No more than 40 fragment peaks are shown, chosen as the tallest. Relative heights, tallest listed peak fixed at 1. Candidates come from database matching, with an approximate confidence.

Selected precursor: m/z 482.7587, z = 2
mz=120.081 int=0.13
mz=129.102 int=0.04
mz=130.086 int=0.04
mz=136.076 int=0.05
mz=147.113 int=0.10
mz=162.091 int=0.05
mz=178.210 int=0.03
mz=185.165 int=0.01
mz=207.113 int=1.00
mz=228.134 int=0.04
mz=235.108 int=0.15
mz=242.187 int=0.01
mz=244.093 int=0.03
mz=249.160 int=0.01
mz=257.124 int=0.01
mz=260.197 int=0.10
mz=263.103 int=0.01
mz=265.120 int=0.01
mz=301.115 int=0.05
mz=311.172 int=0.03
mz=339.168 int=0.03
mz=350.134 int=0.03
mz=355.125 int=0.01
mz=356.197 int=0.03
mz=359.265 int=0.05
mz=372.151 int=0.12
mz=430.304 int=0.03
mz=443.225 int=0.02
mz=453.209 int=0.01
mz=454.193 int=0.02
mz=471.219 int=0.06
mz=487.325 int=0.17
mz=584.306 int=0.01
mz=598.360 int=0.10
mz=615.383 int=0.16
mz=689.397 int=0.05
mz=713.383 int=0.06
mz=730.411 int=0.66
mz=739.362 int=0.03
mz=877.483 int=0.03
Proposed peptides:
1. SFDQGAVLK (very high)
Elemental formula: C43H69N11O14 | Theoretical neutral mass: 963.5025 Da | Precursor mass error: +0.3 ppm | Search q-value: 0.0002 | Precursor neutral mass: 963.503 Da | Order taken from the database: none
Assigned peaks: a2 (207.113); y7 (730.411); y5 (487.325); y6 (615.383); b2 (235.108); imm(F) (120.081); DQGA internal (372.151); y6-17 (598.360); y2 (260.197); y1 (147.113); y7-17 (713.383); DQG internal (301.115); y3 (359.265); y1-18 (129.102); GAV internal (228.134); y1-17 (130.086); b3 (350.134); DQ internal (244.093); y8 (877.483); y4 (430.304); FD internal (263.103); y2-18 (242.187); QGA internal (257.124)

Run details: The study covers Spodoptera frugiperda and Trichoplusia ni. Recorded for this sample: strain: High Five; material: cells; extract: tryptic peptides, high pH reversed-phase prefractionated; method: MaxQuant Andromeda peak list, HCD FTMS. Digestion protease: trypsin. Fragment peaks have been charge-reduced to 1+ wherever their charge could be determined.